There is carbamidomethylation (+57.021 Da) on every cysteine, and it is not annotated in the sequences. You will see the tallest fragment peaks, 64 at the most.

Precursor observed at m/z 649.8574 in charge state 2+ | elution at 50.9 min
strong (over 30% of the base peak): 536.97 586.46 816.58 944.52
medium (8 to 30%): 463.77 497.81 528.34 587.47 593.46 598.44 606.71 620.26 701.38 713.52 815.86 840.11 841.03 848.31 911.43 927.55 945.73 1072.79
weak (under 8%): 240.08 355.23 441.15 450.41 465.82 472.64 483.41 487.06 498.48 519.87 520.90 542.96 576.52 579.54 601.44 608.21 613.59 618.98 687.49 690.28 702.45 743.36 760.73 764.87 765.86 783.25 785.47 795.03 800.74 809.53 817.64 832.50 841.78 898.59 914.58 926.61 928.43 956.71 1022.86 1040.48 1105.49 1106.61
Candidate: LIKQDDGGSPIR
Probability: 0.99
Modified residues: none; Formula: C55H95N17O19; Calculated mass: 1297.6990 Da; Bonds covered: 7 of 11; Neutral mass: 1297.700 Da
Explained peaks:
- 483.41: b4
- 536.97: y10++
- 586.46: y6
- 587.47: y6 M+1
- 593.46: y11++
- 598.44: b5
- 701.38: y7
- 702.45: y7 M+1
- 713.52: b6
- 809.53: b8-H2O
- 816.58: y8
- 817.64: y8 M+1
- 914.58: b9
- 926.61: y9-H2O
- 927.55: y9-NH3
- 928.43: y9-NH3 M+1
- 944.52: y9
- 1072.79: y10

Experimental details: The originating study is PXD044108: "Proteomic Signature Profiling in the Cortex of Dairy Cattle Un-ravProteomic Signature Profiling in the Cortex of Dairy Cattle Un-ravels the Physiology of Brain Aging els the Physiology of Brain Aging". Organism of origin: Bos taurus. Sample conditions: material: brain cortex; health: healthy; treatment: adult (7-12 years). Proteins were digested with trypsin. Note that the data were acquired on LTQ Orbitrap with CID fragmentation. Fragment m/z values are accurate only to about 0.5.